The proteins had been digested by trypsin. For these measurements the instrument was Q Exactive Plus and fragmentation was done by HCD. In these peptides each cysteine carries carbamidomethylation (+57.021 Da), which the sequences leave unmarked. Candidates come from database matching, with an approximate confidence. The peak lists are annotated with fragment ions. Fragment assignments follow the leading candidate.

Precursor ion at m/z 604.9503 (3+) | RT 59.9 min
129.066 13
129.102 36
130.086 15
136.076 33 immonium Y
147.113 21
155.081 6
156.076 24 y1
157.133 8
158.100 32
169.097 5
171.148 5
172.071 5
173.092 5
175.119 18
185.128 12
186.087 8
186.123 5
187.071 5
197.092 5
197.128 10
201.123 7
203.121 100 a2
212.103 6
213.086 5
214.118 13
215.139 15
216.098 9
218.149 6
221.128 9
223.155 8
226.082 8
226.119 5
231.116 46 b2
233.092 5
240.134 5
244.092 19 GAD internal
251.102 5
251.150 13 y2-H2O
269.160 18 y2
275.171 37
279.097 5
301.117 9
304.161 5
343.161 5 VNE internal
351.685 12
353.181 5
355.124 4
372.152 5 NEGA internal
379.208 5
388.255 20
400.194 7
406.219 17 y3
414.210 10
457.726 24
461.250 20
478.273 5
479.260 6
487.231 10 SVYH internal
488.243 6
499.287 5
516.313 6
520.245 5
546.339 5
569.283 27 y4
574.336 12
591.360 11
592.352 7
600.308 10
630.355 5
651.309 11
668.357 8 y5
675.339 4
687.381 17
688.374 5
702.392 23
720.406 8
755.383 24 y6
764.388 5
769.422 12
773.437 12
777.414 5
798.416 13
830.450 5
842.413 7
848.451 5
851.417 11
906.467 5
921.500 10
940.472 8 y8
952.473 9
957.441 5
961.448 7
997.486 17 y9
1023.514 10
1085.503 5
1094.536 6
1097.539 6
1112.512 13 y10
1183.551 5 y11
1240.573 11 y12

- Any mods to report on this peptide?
  None to report.

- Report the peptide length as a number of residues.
  Number of residues: 17.

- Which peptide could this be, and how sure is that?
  {"MVVNEGADGGQSVYHIH": "almost certain"}